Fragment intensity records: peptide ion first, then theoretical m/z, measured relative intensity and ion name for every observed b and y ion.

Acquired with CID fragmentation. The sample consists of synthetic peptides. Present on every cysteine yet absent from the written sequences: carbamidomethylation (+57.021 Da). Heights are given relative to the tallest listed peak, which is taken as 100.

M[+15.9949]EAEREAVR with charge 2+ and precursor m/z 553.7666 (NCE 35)
175.119 31 y1
274.187 8 y2
277.085 6 b2
315.688 94 y5(2+)
345.224 52 y3
348.122 18 b3
380.209 7 y6(2+)
415.728 100 y7(2+)
474.267 36 y4
477.165 22 b4
630.368 11 y5
759.411 4 y6
762.309 52 b6
830.448 3 y7
833.346 22 b7
932.414 72 b8
959.490 15 y8

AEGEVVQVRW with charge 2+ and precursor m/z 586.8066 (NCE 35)
201.087 13 b2
205.097 19 y1
258.108 9 b3
344.200 5 y5(2+)
361.198 81 y2
387.151 22 b4
393.735 1 y6(2+)
458.256 10 y7(2+)
460.267 45 y3
484.762 49 b9(2+)
486.219 41 b5
486.767 20 y8(2+)
551.288 4 y9(2+)
687.394 100 y5
713.346 23 b7
786.462 52 y6
812.415 49 b8
915.505 4 y7
968.516 48 b9
972.526 40 y8
1101.569 1 y9

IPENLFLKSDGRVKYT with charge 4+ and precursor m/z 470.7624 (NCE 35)
206.116 1 y3(2+)
211.144 5 b2
280.152 1 y7(3+)
283.129 5 y2
309.163 1 y8(3+)
333.700 2 y5(2+)
340.187 4 b3
351.861 3 y9(3+)
362.211 100 y6(2+)
389.556 6 y10(3+)
411.224 6 y3
419.725 10 y7(2+)
438.579 11 y11(3+)
454.230 12 b4
457.586 15 b12(3+)
463.241 20 y8(2+)
476.273 2 y12(3+)
478.284 2 b8(2+)
510.292 1 y4
514.288 13 y13(3+)
521.800 3 b9(2+)
527.288 10 y9(2+)
533.307 7 b14(3+)
557.302 52 y14(3+)
567.314 8 b5
579.314 36 b10(2+)
583.830 56 y10(2+)
657.364 6 y11(2+)
666.393 6 y5
713.906 3 y12(2+)
714.382 8 b6
723.415 4 y6
735.409 1 b13(2+)
770.928 10 y13(2+)
799.457 1 b14(2+)
827.466 3 b7
835.449 6 y14(2+)
838.442 1 y7
925.474 2 y8
1042.593 1 b9

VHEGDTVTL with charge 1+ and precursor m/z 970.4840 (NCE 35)
366.177 7 b3
423.199 1 b4
433.266 1 y4
538.226 12 b5
548.293 1 y5
605.314 1 y6
639.273 17 b6
734.357 9 y7
738.342 100 b7
839.389 34 b8
871.416 7 y8

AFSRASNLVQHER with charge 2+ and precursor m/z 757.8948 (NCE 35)
304.162 18 y2
306.145 2 b3
367.683 1 b7(2+)
391.219 7 y6(2+)
424.225 17 b8(2+)
441.220 30 y3
448.241 3 y7(2+)
462.246 29 b4
491.757 12 y8(2+)
527.275 3 y9(2+)
533.283 14 b5
569.279 36 y4
605.326 11 y10(2+)
606.318 29 b11(2+)
620.315 17 b6
648.842 25 y11(2+)
668.347 53 y5
670.839 65 b12(2+)
722.376 34 y12(2+)
734.358 36 b7
781.432 24 y6
847.442 18 b8
895.474 26 y7
946.510 54 b9
982.506 49 y8
1053.544 61 y9
1074.569 76 b10
1209.645 1 y10
1211.628 29 b11
1296.677 3 y11
1340.671 100 b12

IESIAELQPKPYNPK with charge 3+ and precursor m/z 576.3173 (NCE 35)
243.134 8 b2
244.166 1 y2
261.140 1 y4(2+)
309.666 1 y5(2+)
330.166 2 b3
358.208 1 y3
422.240 1 y7(2+)
443.250 1 b4
486.269 1 y8(2+)
514.287 1 b5
521.272 1 y4
542.811 4 y9(2+)
555.314 1 b10(2+)
603.840 1 b11(2+)
607.332 4 y10(2+)
618.325 1 y5
642.851 21 y11(2+)
643.330 21 b6
685.372 1 b12(2+)
699.393 7 y12(2+)
742.909 100 y13(2+)
746.420 1 y6
756.414 1 b7
790.920 1 b14(2+)
807.430 10 y14(2+)
843.472 1 y7
884.472 1 b8
971.531 1 y8
981.525 1 b9
1084.615 1 y9
1206.673 1 b11
1284.695 1 y11
1483.779 1 b13

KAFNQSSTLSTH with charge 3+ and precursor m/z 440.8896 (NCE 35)
129.066 11 y2(2+)
156.077 24 y1
174.108 1 b3(2+)
200.139 1 b2
229.124 8 y4(2+)
231.129 4 b4(2+)
257.124 5 y2
279.648 15 y5(2+)
295.158 13 b5(2+)
323.164 11 y6(2+)
338.674 43 b6(2+)
344.156 52 y3
347.208 5 b3
366.680 5 y7(2+)
382.190 17 b7(2+)
432.714 100 b8(2+)
457.241 51 y4
461.251 6 b4
487.731 14 y9(2+)
489.256 40 b9(2+)
532.772 24 b10(2+)
558.288 45 y5
561.265 11 y10(2+)
583.296 16 b11(2+)
589.309 21 b5
596.783 19 y11(2+)
645.320 37 y6
676.341 10 b6
732.352 8 y7
763.373 10 b7
864.421 4 b8
974.454 1 y9

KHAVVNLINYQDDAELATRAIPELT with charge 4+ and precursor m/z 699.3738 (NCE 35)
217.131 1 b6(3+)
233.150 1 y2
266.161 1 b2
268.171 1 b5(2+)
292.520 1 b8(3+)
330.535 1 b9(3+)
337.198 1 b3
362.192 1 y3
381.735 2 b7(2+)
384.889 1 b10(3+)
400.237 1 y7(2+)
427.575 1 b11(3+)
436.267 1 b4
438.277 8 b8(2+)
450.761 1 y8(2+)
459.245 85 y4
486.280 1 y9(2+)
495.298 3 b9(2+)
504.260 1 b13(3+)
535.335 1 b5
572.329 2 y5
576.830 4 b10(2+)
607.343 1 y11(2+)
608.648 1 b16(3+)
632.327 1 b17(3+)
640.859 2 b11(2+)
643.366 1 y6
649.378 1 b6
666.009 1 b18(3+)
700.375 1 y13(2+)
755.886 1 b13(2+)
757.888 1 y14(2+)
762.462 2 b7
791.405 1 b14(2+)
799.467 1 y7
811.768 2 b22(3+)
821.918 1 y15(2+)
854.782 5 b23(3+)
855.926 4 b15(2+)
875.546 2 b8
889.464 1 y24(3+)
892.477 8 b24(3+)
900.515 1 y8
912.468 2 b16(2+)
947.987 1 b17(2+)
960.471 2 y17(2+)
971.552 1 y9
989.589 1 b9
998.510 1 b18(2+)
1017.013 1 y18(2+)
1073.555 1 y19(2+)
1076.561 3 b19(2+)
1084.636 1 y10
1112.079 100 b20(2+)
1152.652 1 b10
1168.621 31 b21(2+)
1213.679 1 y11
1217.148 1 b22(2+)
1280.711 1 b11
1281.669 1 b23(2+)
1395.738 1 b12

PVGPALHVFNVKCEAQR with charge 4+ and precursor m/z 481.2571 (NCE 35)
152.092 1 y2(2+)
175.119 1 y1
197.128 3 b2
252.132 1 y4(2+)
254.150 1 b3
264.466 1 y6(3+)
297.489 1 y7(3+)
303.178 1 y2
332.148 3 y5(2+)
336.695 4 b7(2+)
351.203 1 b4
374.215 2 y3
384.526 1 y9(3+)
386.229 2 b8(2+)
396.195 1 y6(2+)
417.549 1 y10(3+)
420.580 1 b12(3+)
422.240 1 b5
445.729 1 y7(2+)
459.763 2 b9(2+)
463.235 7 y11(3+)
473.924 1 b13(3+)
500.930 2 y12(3+)
503.257 5 y4
516.785 5 b10(2+)
516.938 5 b14(3+)
524.609 1 y13(3+)
535.324 5 b6
556.959 12 y14(3+)
566.319 3 b11(2+)
576.285 100 y9(2+)
583.303 3 b16(3+)
608.989 21 y16(3+)
625.819 15 y10(2+)
630.367 1 b12(2+)
663.288 11 y5
672.383 1 b7
694.349 10 y11(2+)
710.382 1 b13(2+)
750.891 2 y12(2+)
771.451 1 b8
774.903 1 b14(2+)
786.409 3 y13(2+)
791.383 1 y6
810.422 1 b15(2+)
834.936 1 y14(2+)
863.446 1 y15(2+)
874.451 1 b16(2+)
890.451 1 y7
912.981 1 y16(2+)
918.520 1 b9
1004.494 1 y8
1032.562 1 b10
1131.631 1 b11
1151.563 1 y9
1250.631 1 y10

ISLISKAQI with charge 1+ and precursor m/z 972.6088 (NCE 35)
314.207 7 b3
331.198 1 y3
427.292 11 b4
459.293 9 y4
514.324 7 b5
546.325 28 y5
642.419 24 b6
659.409 9 y6
713.456 97 b7
772.493 8 y7
841.514 100 b8
859.525 8 y8

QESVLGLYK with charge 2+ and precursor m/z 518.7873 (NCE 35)
147.113 1 y1
258.108 8 b2
297.186 1 y5(2+)
310.176 43 y2
345.140 1 b3
346.721 1 y6(2+)
390.237 9 y7(2+)
423.260 7 y3
444.209 1 b4
454.758 1 y8(2+)
480.282 100 y4
557.293 2 b5
593.366 88 y5
614.314 1 b6
692.434 8 y6
727.398 2 b7
779.466 31 y7
890.462 1 b8
908.509 1 y8

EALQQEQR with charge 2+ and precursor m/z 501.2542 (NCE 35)
175.119 31 y1
201.087 16 b2
280.643 1 y4(2+)
303.178 43 y2
314.171 9 b3
344.672 52 y5(2+)
401.214 63 y6(2+)
432.220 54 y3
436.733 15 y7(2+)
442.230 12 b4
560.279 100 y4
570.288 5 b5
688.337 40 y5
699.331 10 b6
801.421 12 y6
827.389 18 b7
872.458 14 y7

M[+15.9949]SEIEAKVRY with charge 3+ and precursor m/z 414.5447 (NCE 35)
182.081 3 y1
219.129 1 y3(2+)
235.075 3 b2
283.176 4 y4(2+)
318.695 100 y5(2+)
338.182 2 y2
364.117 2 b3
383.216 16 y6(2+)
403.192 17 b7(2+)
437.251 10 y3
439.758 21 y7(2+)
477.201 1 b4
504.280 23 y8(2+)
530.776 3 b9(2+)
547.796 20 y9(2+)
565.346 5 y4
606.244 6 b5
636.383 1 y5
677.281 1 b6
765.425 1 y6
805.376 1 b7
878.509 1 y7